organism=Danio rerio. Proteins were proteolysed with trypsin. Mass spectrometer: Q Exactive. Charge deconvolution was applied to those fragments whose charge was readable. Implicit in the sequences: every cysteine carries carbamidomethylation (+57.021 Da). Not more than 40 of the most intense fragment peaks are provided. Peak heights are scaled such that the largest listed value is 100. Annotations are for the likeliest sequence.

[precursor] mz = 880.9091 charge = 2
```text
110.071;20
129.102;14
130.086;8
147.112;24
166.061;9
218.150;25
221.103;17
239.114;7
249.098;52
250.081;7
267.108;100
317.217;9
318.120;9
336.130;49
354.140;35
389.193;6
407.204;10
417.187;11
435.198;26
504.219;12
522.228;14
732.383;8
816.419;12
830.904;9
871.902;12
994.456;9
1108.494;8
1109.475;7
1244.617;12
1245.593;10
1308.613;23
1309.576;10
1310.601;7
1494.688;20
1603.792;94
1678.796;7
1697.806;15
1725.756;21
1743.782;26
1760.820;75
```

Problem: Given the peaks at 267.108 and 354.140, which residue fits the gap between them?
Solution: Difference 87.032, in line with serine (S) (residue mass 87.032).

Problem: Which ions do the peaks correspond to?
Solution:
| m/z | ion |
|---|---|
| 147.112 | y1+ |
| 218.150 | y2+ |
| 317.217 | y3+ |
| 732.383 | y7+ |
| 1108.494 | y10+ |
| 1308.613 | y12+ |
| 1494.688 | y14+ |
| 267.108 | b2+ |
| 354.140 | b3+ |
| 129.102 | y1-H2O+ |
| 130.086 | y1-NH3+ |
| 1244.617 | y12-CH4SO+ |
| 249.098 | b2-H2O+ |
| 336.130 | b3-H2O+ |
| 435.198 | b4-H2O+ |
| 522.228 | b5-H2O+ |
| 239.114 | a2+ |
| 871.902 | p-H2O++ |
| 1760.820 | p+ |
| 110.071 | immonium H |

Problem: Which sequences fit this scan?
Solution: EHSVSLDNM[Oxidation]SAEQVAK (0.99)

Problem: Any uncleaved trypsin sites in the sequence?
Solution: It has none.

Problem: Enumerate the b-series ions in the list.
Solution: b2 and b3.